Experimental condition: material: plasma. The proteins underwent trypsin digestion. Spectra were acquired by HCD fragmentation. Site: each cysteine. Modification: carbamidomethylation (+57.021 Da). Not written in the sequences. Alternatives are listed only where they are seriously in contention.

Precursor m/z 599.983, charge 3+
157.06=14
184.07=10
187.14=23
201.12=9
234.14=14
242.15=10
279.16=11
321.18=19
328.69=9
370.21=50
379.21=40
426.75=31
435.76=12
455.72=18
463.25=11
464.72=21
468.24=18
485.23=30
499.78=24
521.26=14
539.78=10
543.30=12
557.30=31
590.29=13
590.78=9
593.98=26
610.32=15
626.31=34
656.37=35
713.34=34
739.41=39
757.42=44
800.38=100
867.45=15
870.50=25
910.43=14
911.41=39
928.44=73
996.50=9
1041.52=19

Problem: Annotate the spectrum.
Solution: 234.14 y2+; 321.18 y3+; 468.24 y4+; 626.31 y6+; 713.34 y7+; 800.38 y8+; 928.44 y9+; 464.72 y9++; 1041.52 y10+; 521.26 y10++; 557.30 b6+; 279.16 b6++; 656.37 b7+; 328.69 b7++; 757.42 b8+; 379.21 b8++; 870.50 b9+; 435.76 b9++; 499.78 b10++; 543.30 b11++; 910.43 y9-H2O+; 911.41 y9-NH3+; 455.72 y9-H2O++; 739.41 b8-H2O+; 370.21 b8-H2O++; 426.75 b9-H2O++; 593.98 precursor-H2O+++; 201.12 internal-VT; 242.15 internal-IQ

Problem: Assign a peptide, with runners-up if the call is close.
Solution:
1. TGKAAQVTIQSSGTFSSK [0.99]